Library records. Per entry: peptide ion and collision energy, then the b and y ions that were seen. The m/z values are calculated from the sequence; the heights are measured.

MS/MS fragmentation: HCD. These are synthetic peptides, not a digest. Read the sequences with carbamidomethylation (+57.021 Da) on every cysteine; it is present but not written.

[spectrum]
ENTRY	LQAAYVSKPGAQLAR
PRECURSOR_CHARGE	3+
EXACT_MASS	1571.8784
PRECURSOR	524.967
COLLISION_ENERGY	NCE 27
           m/z  интенсивность      отнесение
============================================
       927.537             62             y9
       840.505             19             y8
       730.404             89          y14²⁺
       712.410            260             y7
       666.375           1000          y13²⁺
       630.857            242          y12²⁺
       595.338            242          y11²⁺
       547.287             13             b5
       513.806            164          y10²⁺
       464.272             99           y9²⁺
       420.756             23           y8²⁺
       384.224             37             b4
       356.709             61           y7²⁺
       313.187            100             b3
       242.150            333             b2
       175.119             15             y1

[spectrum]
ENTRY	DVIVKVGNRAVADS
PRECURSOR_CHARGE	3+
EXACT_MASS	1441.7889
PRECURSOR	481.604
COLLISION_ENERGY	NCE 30
           m/z  интенсивность      отнесение
============================================
      1016.548            277            y10
       888.453            599             y9
       789.385            483             y8
       669.380            355          b13²⁺
       654.419             59             b6
       614.854           1000          y12²⁺
       611.867            117          b12²⁺
       558.312            484          y11²⁺
       555.350             38             b5
       526.814             54          b10²⁺
       508.778            929          y10²⁺
       427.255            114             b4
       328.187            392             b3
       292.114             49             y3
       221.077            337             y2
       215.103            831             b2
       106.050            623             y1

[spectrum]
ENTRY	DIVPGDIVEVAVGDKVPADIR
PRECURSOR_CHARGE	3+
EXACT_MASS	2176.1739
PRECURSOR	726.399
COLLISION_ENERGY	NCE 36
           m/z  интенсивность      отнесение
============================================
      1467.817             58            y14
      1368.748            115            y13
      1239.706            111            y12
      1140.637            255            y11
      1069.600            158            y10
       970.532            308             y9
       925.505             96          y18²⁺
       913.510             58             y8
       876.978             42          y17²⁺
       852.464              8          b17²⁺
       848.467             13          y16²⁺
       809.440              8             b8
       798.483            207             y7
       790.954             16          y15²⁺
       754.404              7          b15²⁺
       734.412             55          y14²⁺
       710.372            109             b7
       684.878             31          y13²⁺
       670.388             97             y6
       620.356             20          y12²⁺
       571.320            450             y5
       570.822             24          y11²⁺
       535.304             16          y10²⁺
       485.769              9           y9²⁺
       482.261            155             b5
       474.267              8             y4
       403.230             12             y3
       328.187             86             b3
       288.203           1000             y2
       286.164             14           y5²⁺
       229.118            823             b2
       175.119             92             y1

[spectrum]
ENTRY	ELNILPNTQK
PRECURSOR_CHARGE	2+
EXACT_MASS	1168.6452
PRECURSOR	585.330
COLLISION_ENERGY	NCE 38
           m/z  интенсивность      отнесение
============================================
       700.399            365             y6
       587.315           1000             y5
       490.262             59             y4
       470.261             87             b4
       376.219            192             y3
       357.177            271             b3
       275.171             72             y2
       243.134            230             b2
       147.113            320             y1

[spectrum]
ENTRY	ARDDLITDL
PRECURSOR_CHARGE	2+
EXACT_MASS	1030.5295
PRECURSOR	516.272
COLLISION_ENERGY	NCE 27
           m/z  интенсивность      отнесение
============================================
       900.442            630             b8
       785.415            452             b7
       689.372            106             y6
       684.367           1000             b6
       571.283            668             b5
       458.199            116             b4
       393.211             74           b7²⁺
       348.177            177             y3
       342.687             25           b6²⁺
       286.145             17           b5²⁺
       247.129            496             y2
       228.146              8             b2
       132.102            250             y1

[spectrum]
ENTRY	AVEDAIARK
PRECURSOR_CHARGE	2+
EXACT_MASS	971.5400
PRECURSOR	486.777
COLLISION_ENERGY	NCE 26
           m/z  интенсивность      отнесение
============================================
       826.442             60             b8
       802.442           1000             y7
       673.399            449             y6
       558.372            265             y5
       451.259            201           y8²⁺
       415.182             71             b4
       401.725            575           y7²⁺
       374.251            167             y3
       337.203             32           y6²⁺
       303.214             18             y2
       300.155             66             b3
       171.113            515             b2
       147.113             45             y1

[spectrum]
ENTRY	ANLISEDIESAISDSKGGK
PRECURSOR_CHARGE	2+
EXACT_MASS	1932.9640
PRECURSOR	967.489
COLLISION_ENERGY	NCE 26
           m/z  интенсивность      отнесение
============================================
      1635.807             41            y16
      1522.723            661            y15
      1435.691            197            y14
      1306.649            303            y13
      1256.637             87            b12
      1191.622            241            y12
      1143.553             93            b11
      1078.537            531            y11
       985.484            127             b9
       949.495            625            y10
       931.971             44          y18²⁺
       894.437             37          b18²⁺
       874.949            277          y17²⁺
       862.463            221             y9
       856.441            124             b8
       818.407            348          y16²⁺
       791.426            255             y8
       761.865            257          y15²⁺
       743.357            202             b7
       678.342            550             y7
       628.330             29             b6
       591.310             72             y6
       499.287             97             b5
       476.283            273             y5
       412.255            353             b4
       389.251             30             y4
       299.171           1000             b3
       261.156            231             y3
       204.134             22             y2
       186.087            333             b2
       147.113             31             y1

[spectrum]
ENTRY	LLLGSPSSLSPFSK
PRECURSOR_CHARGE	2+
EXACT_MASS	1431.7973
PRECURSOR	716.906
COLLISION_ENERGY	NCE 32
           m/z  интенсивность      отнесение
============================================
      1319.721             23            y13
      1206.636            479            y12
      1093.552            711            y11
      1036.531            196            y10
       949.499           1000             y9
       852.446            134             y8
       765.414            126             y7
       678.382             67             y6
       660.364             22          y13²⁺
       603.822             36          y12²⁺
       565.298            271             y5
       518.769             89          y10²⁺
       484.313             50             b5
       478.266            554             y4
       475.253            354           y9²⁺
       397.281             31             b4
       381.213             29             y3
       340.259             57             b3
       234.145             98             y2
       227.175            921             b2
       147.113             33             y1